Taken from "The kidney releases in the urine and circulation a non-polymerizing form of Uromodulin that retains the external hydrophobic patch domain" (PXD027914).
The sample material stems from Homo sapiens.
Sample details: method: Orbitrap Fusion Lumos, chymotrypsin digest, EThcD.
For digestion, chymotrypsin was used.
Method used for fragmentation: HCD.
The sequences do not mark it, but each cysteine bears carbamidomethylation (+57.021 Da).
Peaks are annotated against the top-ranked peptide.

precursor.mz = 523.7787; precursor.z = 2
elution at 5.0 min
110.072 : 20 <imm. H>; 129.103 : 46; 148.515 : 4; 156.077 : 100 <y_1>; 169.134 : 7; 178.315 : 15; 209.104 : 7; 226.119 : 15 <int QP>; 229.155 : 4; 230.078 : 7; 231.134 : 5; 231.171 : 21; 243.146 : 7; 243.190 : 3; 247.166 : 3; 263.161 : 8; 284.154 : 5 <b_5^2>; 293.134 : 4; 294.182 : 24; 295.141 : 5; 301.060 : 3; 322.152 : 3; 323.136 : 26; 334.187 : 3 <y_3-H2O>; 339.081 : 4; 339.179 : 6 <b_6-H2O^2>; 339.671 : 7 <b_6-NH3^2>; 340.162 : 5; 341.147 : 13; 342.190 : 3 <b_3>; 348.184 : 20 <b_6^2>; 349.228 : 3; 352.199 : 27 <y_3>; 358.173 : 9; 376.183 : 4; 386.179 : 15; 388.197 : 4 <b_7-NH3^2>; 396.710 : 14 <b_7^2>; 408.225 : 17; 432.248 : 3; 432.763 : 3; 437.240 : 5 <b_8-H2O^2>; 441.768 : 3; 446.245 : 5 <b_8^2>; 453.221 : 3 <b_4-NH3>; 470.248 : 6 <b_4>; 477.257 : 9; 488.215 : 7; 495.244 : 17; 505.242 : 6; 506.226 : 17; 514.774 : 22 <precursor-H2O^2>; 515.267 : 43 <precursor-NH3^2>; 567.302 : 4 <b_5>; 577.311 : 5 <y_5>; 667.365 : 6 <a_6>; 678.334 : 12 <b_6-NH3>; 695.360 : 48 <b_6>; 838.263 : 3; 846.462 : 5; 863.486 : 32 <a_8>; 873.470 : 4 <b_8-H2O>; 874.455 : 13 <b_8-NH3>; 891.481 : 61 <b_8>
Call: QGRQPQPVH (confidence 0.99)
Modifications: none; Precursor mass error: +1.1 ppm; Matched intensity: 59%; Bonds covered: 6 of 8; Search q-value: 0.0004; Protein: Phosphatidylcholine-sterol acyltransferase (LCAT, P04180); Taxon: Homo sapiens; Cleavage: one end was not made by the enzyme; Order not shown by the fragments: Q1-R3